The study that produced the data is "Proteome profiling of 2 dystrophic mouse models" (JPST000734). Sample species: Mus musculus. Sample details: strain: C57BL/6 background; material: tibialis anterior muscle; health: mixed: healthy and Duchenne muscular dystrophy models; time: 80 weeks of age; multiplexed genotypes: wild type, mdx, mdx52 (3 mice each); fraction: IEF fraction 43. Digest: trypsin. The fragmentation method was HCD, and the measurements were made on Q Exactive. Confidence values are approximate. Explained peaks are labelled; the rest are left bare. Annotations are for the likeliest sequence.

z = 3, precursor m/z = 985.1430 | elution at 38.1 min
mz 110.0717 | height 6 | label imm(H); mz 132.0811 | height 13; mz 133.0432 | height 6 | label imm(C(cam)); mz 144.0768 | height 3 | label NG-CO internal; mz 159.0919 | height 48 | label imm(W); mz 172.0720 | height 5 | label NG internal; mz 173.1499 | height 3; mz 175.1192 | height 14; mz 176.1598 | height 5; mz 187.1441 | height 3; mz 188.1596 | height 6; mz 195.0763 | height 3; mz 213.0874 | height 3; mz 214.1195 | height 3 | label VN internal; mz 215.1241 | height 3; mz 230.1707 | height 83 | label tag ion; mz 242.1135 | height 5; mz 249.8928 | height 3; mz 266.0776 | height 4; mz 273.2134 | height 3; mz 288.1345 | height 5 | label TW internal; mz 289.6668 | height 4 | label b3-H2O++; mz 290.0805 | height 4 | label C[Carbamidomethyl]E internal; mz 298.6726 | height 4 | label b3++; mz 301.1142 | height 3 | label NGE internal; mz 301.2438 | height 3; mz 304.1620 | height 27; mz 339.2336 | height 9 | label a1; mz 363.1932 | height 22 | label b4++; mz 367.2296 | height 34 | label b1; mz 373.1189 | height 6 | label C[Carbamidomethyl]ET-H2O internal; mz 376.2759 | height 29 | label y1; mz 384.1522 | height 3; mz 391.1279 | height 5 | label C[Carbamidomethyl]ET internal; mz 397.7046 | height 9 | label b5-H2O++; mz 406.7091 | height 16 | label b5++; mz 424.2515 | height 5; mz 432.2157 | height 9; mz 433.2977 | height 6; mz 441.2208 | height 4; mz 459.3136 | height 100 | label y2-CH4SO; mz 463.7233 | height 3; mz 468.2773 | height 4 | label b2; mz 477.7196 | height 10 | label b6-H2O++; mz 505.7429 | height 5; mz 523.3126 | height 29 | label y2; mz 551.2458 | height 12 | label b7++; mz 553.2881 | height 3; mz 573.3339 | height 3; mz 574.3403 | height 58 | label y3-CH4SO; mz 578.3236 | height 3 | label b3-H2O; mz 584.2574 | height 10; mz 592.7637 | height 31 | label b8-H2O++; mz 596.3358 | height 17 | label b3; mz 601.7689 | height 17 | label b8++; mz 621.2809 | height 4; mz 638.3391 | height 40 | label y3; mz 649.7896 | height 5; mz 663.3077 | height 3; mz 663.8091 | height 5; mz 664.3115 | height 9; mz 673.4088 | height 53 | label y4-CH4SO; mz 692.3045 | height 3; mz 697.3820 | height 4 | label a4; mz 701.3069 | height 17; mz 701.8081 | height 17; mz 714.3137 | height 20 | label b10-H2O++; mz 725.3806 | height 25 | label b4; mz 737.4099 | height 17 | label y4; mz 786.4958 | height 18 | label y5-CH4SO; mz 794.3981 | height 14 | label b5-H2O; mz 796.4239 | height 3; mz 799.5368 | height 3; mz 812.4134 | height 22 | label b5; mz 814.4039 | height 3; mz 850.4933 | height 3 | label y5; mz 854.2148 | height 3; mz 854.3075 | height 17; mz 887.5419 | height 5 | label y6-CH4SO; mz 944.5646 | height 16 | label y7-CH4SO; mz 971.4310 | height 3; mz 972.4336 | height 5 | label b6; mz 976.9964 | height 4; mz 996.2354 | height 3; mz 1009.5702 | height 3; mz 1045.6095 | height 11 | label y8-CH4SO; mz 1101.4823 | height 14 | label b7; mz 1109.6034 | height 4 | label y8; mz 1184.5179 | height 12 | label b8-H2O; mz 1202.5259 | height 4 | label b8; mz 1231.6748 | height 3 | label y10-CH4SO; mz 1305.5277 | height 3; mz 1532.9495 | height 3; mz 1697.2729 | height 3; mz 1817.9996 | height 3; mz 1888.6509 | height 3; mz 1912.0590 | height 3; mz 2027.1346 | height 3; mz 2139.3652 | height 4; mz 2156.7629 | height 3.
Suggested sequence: [TMT6plex]-HTQESC[Carbamidomethyl]ETWGVNGETGTLVDM[Oxidation]K[TMT6plex] (99%)
Calculated mass: 2952.3999 Da | Bond coverage: 14 of 21 | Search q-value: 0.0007 | From protein: T-complex protein 1 subunit gamma (Cct3, P80318) | Location: 470-491